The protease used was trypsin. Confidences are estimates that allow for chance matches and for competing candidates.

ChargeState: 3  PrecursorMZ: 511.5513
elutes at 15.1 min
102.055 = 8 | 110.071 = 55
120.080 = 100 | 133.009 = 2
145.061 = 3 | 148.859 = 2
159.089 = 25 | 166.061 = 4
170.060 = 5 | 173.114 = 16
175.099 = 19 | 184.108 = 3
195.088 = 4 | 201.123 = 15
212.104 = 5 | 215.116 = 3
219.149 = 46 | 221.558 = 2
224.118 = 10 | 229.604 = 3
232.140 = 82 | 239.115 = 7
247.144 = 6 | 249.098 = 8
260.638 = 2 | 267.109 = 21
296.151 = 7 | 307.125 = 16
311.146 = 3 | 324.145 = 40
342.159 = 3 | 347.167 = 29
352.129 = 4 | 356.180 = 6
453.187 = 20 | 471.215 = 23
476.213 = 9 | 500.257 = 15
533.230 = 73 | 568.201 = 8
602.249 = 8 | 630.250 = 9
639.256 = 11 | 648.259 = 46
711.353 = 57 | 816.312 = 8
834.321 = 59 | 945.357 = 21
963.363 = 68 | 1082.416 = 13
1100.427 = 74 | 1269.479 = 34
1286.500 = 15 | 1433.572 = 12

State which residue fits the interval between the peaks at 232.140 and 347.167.
The peaks are 115.027 apart, matching aspartate (D) with residue mass 115.027.

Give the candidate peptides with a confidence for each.
VFWHEGEN[+0.9840]GEDGR, secure, 99%

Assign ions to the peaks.
* 102.055 = Imm-E
* 110.071 = Imm-H
* 120.080 = Imm-F
* 159.089 = Imm-W
* 215.116 = y2-NH3
* 219.149 = a2
* 229.604 = y4-H2O++
* 232.140 = y2
* 239.115 = internal HE-CO
* 247.144 = b2
* 249.098 = internal HE-H2O
* 267.109 = internal HE
* 296.151 = internal WH-CO
* 324.145 = internal WH
* 347.167 = y3
* 453.187 = internal WHE
* 471.215 = internal FWH
* 476.213 = y4
* 533.230 = y5
* 630.250 = y6-H2O
* 648.259 = y6
* 816.312 = y8-H2O
* 834.321 = y8
* 945.357 = y9-H2O
* 963.363 = y9
* 1082.416 = y10-H2O
* 1100.427 = y10
* 1269.479 = y11-NH3
* 1286.500 = y11
* 1433.572 = y12

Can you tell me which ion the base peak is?
That peak, m/z 120.080, is Imm-F: the immonium ion of phenylalanine.

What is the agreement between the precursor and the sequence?
Taking 511.5515 as the calculated m/z, the error equals -0.5 ppm.

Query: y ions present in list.
y2, y3, y4, y5, y6, y8, y9, y10, y11 and y12.

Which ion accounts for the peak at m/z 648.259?
Assignment for m/z 648.259: y6, i.e. the last 6 residues (NGEDGR), charge 1+.